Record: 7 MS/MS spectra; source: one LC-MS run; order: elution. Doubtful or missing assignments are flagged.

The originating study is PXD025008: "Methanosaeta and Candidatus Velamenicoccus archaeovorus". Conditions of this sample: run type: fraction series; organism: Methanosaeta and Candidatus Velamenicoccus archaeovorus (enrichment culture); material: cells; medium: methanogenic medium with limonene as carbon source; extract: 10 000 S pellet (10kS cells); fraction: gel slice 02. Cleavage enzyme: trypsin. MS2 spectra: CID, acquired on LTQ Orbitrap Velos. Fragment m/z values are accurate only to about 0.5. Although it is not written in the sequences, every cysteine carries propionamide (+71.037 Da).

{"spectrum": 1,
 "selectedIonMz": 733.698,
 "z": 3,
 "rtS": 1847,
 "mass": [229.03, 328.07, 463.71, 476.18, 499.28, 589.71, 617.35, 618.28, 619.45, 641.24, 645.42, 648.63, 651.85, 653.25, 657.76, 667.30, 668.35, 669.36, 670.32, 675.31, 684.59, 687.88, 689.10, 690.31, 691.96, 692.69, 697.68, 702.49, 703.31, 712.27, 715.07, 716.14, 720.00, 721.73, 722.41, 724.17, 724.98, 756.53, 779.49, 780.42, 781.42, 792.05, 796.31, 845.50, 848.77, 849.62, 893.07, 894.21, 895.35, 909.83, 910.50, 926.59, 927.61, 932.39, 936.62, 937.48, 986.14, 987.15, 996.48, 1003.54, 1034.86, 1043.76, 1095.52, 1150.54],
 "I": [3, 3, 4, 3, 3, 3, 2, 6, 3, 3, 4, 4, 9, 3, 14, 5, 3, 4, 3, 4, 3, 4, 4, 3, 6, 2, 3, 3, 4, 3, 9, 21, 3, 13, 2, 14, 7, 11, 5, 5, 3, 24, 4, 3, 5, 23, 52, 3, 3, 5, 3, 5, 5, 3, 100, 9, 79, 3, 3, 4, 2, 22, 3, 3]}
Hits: {"IDVSSN[Deamidated]ASQAEAVPPQKAEEK": 0.90}
Mods: deamidation on N6
Bond coverage: 9 of 20
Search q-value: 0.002
Peak identities: 476.18 (y4); 926.59 (y8); 756.53 (y14^2+); 792.05 (y15^2+); 849.62 (y16^2+); 893.07 (y17^2+); 936.62 (y18^2+); 986.14 (y19^2+); 657.76 (y19^3+); 1043.76 (y20^2+); 229.03 (b2); 328.07 (b3); 617.35 (b6); 651.85 (y19-H2O^3+)

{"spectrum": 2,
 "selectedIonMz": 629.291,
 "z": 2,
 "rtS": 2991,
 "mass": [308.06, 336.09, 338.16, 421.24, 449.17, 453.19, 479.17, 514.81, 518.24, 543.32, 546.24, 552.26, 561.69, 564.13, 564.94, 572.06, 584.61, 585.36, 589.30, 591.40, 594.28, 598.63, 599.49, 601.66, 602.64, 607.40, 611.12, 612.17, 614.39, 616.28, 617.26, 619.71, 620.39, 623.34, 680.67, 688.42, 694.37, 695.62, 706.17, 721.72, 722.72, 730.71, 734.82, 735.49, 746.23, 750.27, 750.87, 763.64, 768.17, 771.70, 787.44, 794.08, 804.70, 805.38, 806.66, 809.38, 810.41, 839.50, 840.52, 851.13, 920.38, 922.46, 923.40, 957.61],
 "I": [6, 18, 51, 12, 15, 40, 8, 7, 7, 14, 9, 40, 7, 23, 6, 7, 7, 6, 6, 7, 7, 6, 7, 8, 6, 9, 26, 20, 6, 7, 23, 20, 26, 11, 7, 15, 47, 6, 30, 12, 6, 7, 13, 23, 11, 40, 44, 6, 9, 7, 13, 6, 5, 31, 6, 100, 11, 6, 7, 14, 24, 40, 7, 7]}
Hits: {"N[Deamidated]GYLDAAVDYR": 0.99}
Mods: deamidation on N1
Bond coverage: 8 of 10
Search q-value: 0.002
Peak identities: 338.16 (y2); 453.19 (y3); 552.26 (y4); 623.34 (y5); 694.37 (y6); 809.38 (y7); 922.46 (y8); 543.32 (y9^2+); 336.09 (b3); 449.17 (b4); 564.13 (b5); 706.17 (b7); 805.38 (b8); 920.38 (b9); 546.24 (b5-H2O); 617.26 (b6-H2O); 787.44 (b8-H2O); 308.06 (a3); 421.24 (a4); 620.39 (prec-H2O^2+); 564.94 (b5 isotope); 810.41 (y7 isotope); 923.40 (y8 isotope)

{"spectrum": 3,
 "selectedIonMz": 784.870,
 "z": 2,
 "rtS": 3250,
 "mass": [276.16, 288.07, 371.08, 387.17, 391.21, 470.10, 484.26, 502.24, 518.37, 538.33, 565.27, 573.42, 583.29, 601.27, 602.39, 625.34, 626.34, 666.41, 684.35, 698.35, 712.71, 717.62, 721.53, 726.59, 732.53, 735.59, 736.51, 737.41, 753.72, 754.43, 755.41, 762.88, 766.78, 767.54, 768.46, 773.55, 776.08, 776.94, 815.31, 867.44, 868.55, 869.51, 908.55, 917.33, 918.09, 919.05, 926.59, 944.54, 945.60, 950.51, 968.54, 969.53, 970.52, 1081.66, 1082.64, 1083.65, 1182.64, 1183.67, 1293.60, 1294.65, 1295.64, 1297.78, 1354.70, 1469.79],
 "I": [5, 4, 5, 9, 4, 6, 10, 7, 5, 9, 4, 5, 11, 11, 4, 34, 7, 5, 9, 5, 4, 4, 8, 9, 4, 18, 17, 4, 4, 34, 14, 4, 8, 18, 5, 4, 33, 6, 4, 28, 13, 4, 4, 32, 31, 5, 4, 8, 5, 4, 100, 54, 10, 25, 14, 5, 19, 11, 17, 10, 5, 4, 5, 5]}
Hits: {"VN[Deamidated]GDTITLESFDEK": 0.98}
Mods: deamidation on N2
Bond coverage: 12 of 13
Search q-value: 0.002
Peak identities: 276.16 (y2); 391.21 (y3); 538.33 (y4); 625.34 (y5); 754.43 (y6); 867.44 (y7); 968.54 (y8); 1081.66 (y9); 1182.64 (y10); 1297.78 (y11); 1354.70 (y12); 1469.79 (y13); 735.59 (y13^2+); 387.17 (b4); 601.27 (b6); 944.54 (b9); 1293.60 (b12); 950.51 (y8-H2O); 726.59 (y13-H2O^2+); 470.10 (b5-H2O); 583.29 (b6-H2O); 684.35 (b7-H2O); 926.59 (b9-H2O); 573.42 (a6); 776.08 (prec-H2O^2+); 602.39 (b6 isotope); 626.34 (y5 isotope); 755.41 (y6 isotope); 868.55 (y7 isotope); 945.60 (b9 isotope); 969.53 (y8 isotope); 1082.64 (y9 isotope); 1183.67 (y10 isotope); 1294.65 (b12 isotope)

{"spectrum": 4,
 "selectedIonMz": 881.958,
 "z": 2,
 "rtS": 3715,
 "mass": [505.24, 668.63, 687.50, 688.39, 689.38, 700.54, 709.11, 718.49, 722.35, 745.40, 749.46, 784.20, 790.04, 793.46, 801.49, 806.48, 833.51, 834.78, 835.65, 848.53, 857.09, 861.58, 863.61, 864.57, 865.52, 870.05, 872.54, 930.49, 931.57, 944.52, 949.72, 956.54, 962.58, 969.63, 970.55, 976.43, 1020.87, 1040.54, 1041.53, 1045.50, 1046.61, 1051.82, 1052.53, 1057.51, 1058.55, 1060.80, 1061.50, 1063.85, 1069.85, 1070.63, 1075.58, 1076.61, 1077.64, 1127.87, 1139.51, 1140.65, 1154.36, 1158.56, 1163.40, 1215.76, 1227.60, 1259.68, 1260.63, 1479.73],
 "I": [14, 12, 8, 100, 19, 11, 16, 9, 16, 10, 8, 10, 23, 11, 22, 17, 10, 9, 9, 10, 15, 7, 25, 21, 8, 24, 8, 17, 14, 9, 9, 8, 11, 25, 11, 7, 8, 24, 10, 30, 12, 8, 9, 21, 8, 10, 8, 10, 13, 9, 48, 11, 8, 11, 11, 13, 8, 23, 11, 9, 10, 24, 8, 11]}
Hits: {"LAVGYTLDEIPN[Deamidated]DITK": 0.90}
Mods: deamidation on N12
Bond coverage: 8 of 15
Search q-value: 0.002
Peak identities: 688.39 (y6); 801.49 (y7); 930.49 (y8); 1045.50 (y9); 1158.56 (y10); 1259.68 (y11); 1479.73 (y13); 790.04 (y14^2+); 718.49 (b7); 833.51 (b8); 962.58 (b9); 1075.58 (b10); 944.52 (b9-H2O); 1057.51 (b10-H2O); 689.38 (y6 isotope); 1046.61 (y9 isotope); 1058.55 (b10-H2O isotope); 1076.61 (b10 isotope); 1260.63 (y11 isotope)

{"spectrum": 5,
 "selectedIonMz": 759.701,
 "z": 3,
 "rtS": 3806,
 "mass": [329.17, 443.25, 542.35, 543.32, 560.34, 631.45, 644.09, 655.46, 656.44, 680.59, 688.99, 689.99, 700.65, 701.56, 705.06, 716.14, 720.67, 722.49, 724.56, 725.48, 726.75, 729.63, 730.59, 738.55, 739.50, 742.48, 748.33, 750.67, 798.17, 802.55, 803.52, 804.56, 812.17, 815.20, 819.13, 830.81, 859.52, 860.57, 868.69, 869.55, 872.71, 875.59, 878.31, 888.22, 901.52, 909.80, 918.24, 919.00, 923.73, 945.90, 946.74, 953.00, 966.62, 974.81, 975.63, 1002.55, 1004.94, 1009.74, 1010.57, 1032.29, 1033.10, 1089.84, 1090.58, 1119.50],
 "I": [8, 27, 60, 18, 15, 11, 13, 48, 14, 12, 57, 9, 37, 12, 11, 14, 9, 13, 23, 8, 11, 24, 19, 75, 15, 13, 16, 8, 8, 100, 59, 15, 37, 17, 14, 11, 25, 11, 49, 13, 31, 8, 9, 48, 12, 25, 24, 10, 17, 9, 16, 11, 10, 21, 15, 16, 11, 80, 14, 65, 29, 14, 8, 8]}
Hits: {"VDN[Deamidated]GFDNDIRNDVFIVNPGR": 0.70, "VDNGFDN[Deamidated]DIRNDVFIVNPGR": 0.15, "VDNGFDNDIRN[Deamidated]DVFIVNPGR": 0.10}
Peak identities, taking the likeliest candidate: 329.17 (y3); 443.25 (y4); 542.35 (y5); 655.46 (y6); 802.55 (y7); 901.52 (y8); 644.09 (y11^2+); 700.65 (y12^2+); 815.20 (y14^2+); 872.71 (y15^2+); 945.90 (y16^2+); 1032.29 (y18^2+); 1089.84 (y19^2+); 878.31 (b8); 688.99 (b12^2+); 738.55 (b13^2+); 812.17 (b14^2+); 868.69 (b15^2+); 918.24 (b16^2+); 974.81 (y17^2+ or b17^2+); 543.32 (y5 isotope); 656.44 (y6 isotope); 803.52 (y7 isotope)

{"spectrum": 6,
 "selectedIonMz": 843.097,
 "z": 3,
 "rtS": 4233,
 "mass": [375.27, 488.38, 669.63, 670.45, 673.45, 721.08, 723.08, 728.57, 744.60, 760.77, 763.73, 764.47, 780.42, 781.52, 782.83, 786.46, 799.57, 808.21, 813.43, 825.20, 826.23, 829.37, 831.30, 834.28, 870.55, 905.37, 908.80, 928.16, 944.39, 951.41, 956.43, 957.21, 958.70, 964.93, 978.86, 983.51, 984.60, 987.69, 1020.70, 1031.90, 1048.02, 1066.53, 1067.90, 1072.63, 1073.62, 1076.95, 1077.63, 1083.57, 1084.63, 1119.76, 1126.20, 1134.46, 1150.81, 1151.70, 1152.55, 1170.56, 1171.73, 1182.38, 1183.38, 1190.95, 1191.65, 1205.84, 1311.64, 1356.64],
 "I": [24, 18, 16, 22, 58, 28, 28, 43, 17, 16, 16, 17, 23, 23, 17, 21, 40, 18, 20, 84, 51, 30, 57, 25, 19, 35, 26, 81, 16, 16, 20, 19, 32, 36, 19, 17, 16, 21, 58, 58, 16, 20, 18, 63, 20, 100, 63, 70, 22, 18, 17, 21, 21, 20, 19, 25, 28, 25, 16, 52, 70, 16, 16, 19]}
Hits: {"EIGNNASLANVSWVNN[Deamidated]GLGQIDIK": 0.85, "EIGNNASLANVSWVN[Deamidated]NGLGQIDIK": 0.15}
Mods: deamidation on N16
Bond coverage: 12 of 23
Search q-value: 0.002
Peak identities, taking the likeliest candidate: 375.27 (y3); 488.38 (y4); 673.45 (y6); 786.46 (y7); 958.70 (y9); 1072.63 (y10); 1171.73 (y11); 723.08 (y13^2+); 829.37 (y15^2+); 964.93 (y18^2+); 799.57 (b8); 870.55 (b9); 1083.57 (b11); 1170.56 (b12); 1356.64 (b13); 728.57 (b14^2+); 928.16 (b18^2+); 1020.70 (b20^2+); 1076.95 (b21^2+); 1182.38 (b23-H2O^2+); 1190.95 (b23^2+ or y23-H2O^2+); 1073.62 (y10 isotope); 1084.63 (b11 isotope)

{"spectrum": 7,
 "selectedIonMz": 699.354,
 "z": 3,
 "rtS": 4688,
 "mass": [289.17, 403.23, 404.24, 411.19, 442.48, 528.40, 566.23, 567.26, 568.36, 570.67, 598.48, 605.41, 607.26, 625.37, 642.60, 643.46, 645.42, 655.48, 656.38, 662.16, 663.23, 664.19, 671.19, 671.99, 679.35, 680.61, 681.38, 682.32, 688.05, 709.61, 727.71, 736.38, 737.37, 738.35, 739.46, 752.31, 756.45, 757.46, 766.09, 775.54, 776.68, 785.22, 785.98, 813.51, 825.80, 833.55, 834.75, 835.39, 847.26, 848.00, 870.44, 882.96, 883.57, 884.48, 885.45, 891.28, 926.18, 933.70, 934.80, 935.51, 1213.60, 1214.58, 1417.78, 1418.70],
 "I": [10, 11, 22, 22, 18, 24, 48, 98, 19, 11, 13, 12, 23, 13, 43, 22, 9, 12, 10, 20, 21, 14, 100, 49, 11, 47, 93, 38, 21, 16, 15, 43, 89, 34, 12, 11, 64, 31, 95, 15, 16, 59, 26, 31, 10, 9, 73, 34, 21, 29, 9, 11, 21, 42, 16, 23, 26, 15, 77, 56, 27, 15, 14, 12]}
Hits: {"AFPSYVAFTKDGQVLVGEPA": 0.50, "AEKLGAGEILLTSMDFDGTK": 0.20}
Peak identities, taking the likeliest candidate: 1213.60 (y12); 607.26 (y12^2+); 680.61 (y13^2+); 766.09 (y15^2+); 847.26 (y16^2+); 403.23 (b4); 566.23 (b5); 736.38 (b7); 883.57 (b8); 642.60 (b12^2+); 756.45 (b14^2+); 598.48 (y12-H2O^2+); 605.41 (b11-H2O^2+); 891.28 (y17^2+ or b17^2+); 1214.58 (y12 isotope)